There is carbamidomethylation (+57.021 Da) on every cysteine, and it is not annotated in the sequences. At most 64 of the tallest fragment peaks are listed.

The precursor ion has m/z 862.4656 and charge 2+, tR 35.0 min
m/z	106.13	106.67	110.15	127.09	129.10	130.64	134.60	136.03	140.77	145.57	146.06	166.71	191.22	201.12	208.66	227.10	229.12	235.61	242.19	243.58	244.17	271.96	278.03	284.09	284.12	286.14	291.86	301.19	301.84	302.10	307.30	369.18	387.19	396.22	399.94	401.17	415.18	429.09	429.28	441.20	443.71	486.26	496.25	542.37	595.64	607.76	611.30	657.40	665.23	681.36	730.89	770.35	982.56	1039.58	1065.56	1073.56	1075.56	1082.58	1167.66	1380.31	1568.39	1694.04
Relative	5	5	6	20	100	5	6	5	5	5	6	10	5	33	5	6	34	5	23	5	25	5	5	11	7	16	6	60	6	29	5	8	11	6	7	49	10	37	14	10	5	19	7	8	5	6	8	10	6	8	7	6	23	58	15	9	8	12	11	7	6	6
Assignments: 244.17 y(2) | 301.19 y(3) | 429.28 y(4) | 542.37 y(5) | 657.40 y(6) | 982.56 y(9) | 1039.58 y(10) | 229.12 b(2) | 286.14 b(3) | 401.17 b(4) | 129.10 y(1)-H2O | 201.12 a(2) | 284.09 int(EGD-H2O) | 284.12 int(GPE) | 302.10 int(EGD) | 415.18 int(EGDL) | 441.20 int(PEVD)
Sequence: VEGDLK(carb)GPEVDLKGPK (confidence 65%); alternatively (carb)-VEGDLKGPEVDLKGPK (confidence 15%); alternatively (carb)-VEGDLKGPEVDIKGPK (confidence 15%)

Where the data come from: Source species: Homo sapiens. Sample details: clinical group: histologically normal; time: adult; material: monocytes; extract: SDS-PAGE gel protein fractionation; method: gel fractionation, LTQ Orbitrap Velos; fraction: 36. Enzyme used for proteolysis: trypsin. Method used for fragmentation: HCD.